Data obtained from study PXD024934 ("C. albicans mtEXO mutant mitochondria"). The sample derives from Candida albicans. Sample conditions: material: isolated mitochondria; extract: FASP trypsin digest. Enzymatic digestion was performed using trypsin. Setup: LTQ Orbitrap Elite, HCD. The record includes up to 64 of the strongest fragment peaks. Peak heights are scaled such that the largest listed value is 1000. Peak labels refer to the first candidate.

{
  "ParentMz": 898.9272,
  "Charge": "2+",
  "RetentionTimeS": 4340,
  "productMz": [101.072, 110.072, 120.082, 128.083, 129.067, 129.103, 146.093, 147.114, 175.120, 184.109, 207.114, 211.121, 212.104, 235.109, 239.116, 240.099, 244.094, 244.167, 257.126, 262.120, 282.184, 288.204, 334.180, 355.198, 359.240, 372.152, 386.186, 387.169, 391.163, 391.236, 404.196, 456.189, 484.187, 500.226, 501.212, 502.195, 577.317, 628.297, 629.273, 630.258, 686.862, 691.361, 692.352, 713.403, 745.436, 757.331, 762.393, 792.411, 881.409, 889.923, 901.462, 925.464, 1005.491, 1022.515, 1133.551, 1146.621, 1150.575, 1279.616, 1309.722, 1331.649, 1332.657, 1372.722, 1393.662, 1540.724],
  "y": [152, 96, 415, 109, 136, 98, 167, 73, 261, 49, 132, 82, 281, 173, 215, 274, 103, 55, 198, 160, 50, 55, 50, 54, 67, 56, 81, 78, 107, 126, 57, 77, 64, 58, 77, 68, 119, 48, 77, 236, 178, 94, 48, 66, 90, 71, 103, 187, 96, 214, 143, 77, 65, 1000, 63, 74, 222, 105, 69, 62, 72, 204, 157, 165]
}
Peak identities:
175.120: y1
288.204: y2
359.240: y3
577.317: y5
691.361: y6
762.393: y7
925.464: y8
1022.515: y9
1150.575: y10
1279.616: y11
1393.662: y12
1540.724: y13
257.126: b2
404.196: b3
1005.491: y9-NH3
1133.551: y10-NH3
239.116: b2-H2O
240.099: b2-NH3
386.186: b3-H2O
387.169: b3-NH3
500.226: b4-H2O
501.212: b4-NH3
629.273: b5-H2O
630.258: b5-NH3
757.331: b6-H2O
101.072: a1
889.923: p-H2O^2
207.114: int(YA-CO)
235.109: int(YA)
244.094: int(NE)
262.120: int(FN)
372.152: int(NEQ)
391.163: int(FNE)
120.082: imm F
Interpretation: QQFNEQPYANSMAIR
Confidence in the match: 99%
PTMs: none
Calculated mass: 1795.8312 Da
Precursor mass error: +4.8 ppm
Bonds covered: 12 of 14
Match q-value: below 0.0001
Protein match: Uncharacterized protein (CAALFM_C502590CA, A0A1D8PNG7)
Residues: 686-700
Residues whose order the peaks leave open: S11-M12